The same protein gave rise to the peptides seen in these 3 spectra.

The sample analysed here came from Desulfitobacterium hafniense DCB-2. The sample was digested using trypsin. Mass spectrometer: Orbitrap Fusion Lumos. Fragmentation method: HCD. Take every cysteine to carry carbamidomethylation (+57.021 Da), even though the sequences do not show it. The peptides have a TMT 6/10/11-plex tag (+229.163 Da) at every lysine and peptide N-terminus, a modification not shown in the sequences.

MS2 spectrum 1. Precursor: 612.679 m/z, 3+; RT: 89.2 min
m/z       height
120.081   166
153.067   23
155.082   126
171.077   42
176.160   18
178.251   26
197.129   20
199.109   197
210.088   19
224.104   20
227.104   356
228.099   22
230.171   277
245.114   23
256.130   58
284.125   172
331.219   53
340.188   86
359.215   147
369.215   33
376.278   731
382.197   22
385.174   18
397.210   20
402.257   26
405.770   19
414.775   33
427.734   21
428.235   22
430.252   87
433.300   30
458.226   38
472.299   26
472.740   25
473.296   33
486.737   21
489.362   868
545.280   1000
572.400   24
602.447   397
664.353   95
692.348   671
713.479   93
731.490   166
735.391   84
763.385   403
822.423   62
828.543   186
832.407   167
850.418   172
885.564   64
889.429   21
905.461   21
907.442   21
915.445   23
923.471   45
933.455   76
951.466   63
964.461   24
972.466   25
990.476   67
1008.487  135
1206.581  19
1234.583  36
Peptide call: EADFASTGPEIIK
Match probability: 0.99
Peak labels: 376.278 is y_1; 489.362 is y_2; 602.447 is y_3; 731.490 is y_4; 828.543 is y_5; 414.775 is y_5++; 885.564 is y_6; 359.215 is b_1; 430.252 is b_2; 545.280 is b_3; 692.348 is b_4; 763.385 is b_5; 850.418 is b_6; 951.466 is b_7; 1008.487 is b_8; 1234.583 is b_10; 713.479 is y_4-H2O; 405.770 is y_5-H2O++; 832.407 is b_6-H2O; 933.455 is b_7-H2O; 990.476 is b_8-H2O; 331.219 is a_1; 402.257 is a_2; 664.353 is a_4; 735.391 is a_5; 822.423 is a_6; 923.471 is a_7; 155.082 is internal-GP; 199.109 is internal-PE-CO; 227.104 is internal-PE; 256.130 is internal-TGP; 284.125 is internal-GPE; 340.188 is internal-PEI; 385.174 is internal-TGPE; 397.210 is internal-GPEI; 120.081 is imm. F; 230.171 is cleaved tag

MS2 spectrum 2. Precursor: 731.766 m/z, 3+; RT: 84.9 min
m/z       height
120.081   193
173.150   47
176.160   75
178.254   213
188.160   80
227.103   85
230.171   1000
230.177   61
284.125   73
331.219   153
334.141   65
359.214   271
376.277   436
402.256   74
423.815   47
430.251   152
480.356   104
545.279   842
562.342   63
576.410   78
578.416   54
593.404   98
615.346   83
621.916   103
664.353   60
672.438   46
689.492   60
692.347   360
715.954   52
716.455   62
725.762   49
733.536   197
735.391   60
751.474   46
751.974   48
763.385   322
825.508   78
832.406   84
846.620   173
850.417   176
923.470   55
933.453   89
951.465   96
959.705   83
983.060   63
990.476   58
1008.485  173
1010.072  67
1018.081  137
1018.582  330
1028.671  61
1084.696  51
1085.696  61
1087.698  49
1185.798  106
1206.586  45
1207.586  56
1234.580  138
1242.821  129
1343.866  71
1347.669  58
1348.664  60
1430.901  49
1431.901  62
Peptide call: EADFASTGPEIIKK
Match probability: 0.99
Peak labels: 376.277 is y_1; 733.536 is y_2; 846.620 is y_3; 423.815 is y_3++; 959.705 is y_4; 480.356 is y_4++; 1185.798 is y_6; 593.404 is y_6++; 1242.821 is y_7; 621.916 is y_7++; 1343.866 is y_8; 672.438 is y_8++; 1430.901 is y_9; 715.954 is y_9++; 751.474 is y_10++; 359.214 is b_1; 430.251 is b_2; 545.279 is b_3; 692.347 is b_4; 763.385 is b_5; 850.417 is b_6; 951.465 is b_7; 1008.485 is b_8; 1234.580 is b_10; 1347.669 is b_11; 832.406 is b_6-H2O; 933.453 is b_7-H2O; 990.476 is b_8-H2O; 331.219 is a_1; 402.256 is a_2; 664.353 is a_4; 735.391 is a_5; 923.470 is a_7; 1206.586 is a_10; 725.762 is prec-H2O+++; 227.103 is internal-PE; 284.125 is internal-GPE; 334.141 is internal-ADF; 120.081 is imm. F; 230.171 is cleaved tag; 716.455 is y_9++ isotope; 751.974 is y_10++ isotope; 1207.586 is a_10 isotope; 1348.664 is b_11 isotope; 1431.901 is y_9 isotope

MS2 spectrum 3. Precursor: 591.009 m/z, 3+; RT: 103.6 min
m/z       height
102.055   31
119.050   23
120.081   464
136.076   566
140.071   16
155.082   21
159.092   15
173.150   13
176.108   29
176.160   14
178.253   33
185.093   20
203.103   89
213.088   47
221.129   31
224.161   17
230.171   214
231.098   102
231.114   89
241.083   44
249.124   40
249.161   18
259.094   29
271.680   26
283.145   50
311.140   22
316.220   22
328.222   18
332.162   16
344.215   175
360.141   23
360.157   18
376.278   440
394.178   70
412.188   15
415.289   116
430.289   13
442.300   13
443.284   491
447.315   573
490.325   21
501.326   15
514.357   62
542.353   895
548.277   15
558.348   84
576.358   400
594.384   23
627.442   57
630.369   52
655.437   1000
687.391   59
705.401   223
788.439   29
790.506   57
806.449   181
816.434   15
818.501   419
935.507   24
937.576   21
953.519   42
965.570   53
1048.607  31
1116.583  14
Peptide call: NVVIYFTEEAK
Match probability: 0.99
Peak labels: 376.278 is y_1; 447.315 is y_2; 224.161 is y_2++; 576.358 is y_3; 705.401 is y_4; 806.449 is y_5; 953.519 is y_6; 1116.583 is y_7; 344.215 is b_1; 443.284 is b_2; 542.353 is b_3; 655.437 is b_4; 818.501 is b_5; 965.570 is b_6; 430.289 is y_2-NH3; 558.348 is y_3-H2O; 687.391 is y_4-H2O; 788.439 is y_5-H2O; 935.507 is y_6-H2O; 1048.607 is b_7-H2O; 316.220 is a_1; 415.289 is a_2; 514.357 is a_3; 627.442 is a_4; 790.506 is a_5; 937.576 is a_6; 203.103 is internal-TE-CO; 213.088 is internal-TE-H2O; 221.129 is internal-FT-CO; 231.098 is internal-TE; 231.114 is internal-FT-H2O; 241.083 is internal-EE-H2O; 249.124 is internal-FT; 259.094 is internal-EE; 283.145 is internal-YF-CO; 311.140 is internal-YF; 360.141 is internal-TEE; 394.178 is internal-YFT-H2O; 412.188 is internal-YFT; 102.055 is imm. E; 120.081 is imm. F; 136.076 is imm. Y; 230.171 is cleaved tag

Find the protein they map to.
protein-glutamate O-methyltransferase (Dhaf_4203, B8FTW8).

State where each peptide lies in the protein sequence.
EADFASTGPEIIK (152-164), EADFASTGPEIIKK (152-165), NVVIYFTEEAK (207-217).

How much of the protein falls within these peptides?
covered=25; length=264 residues; coverage=9%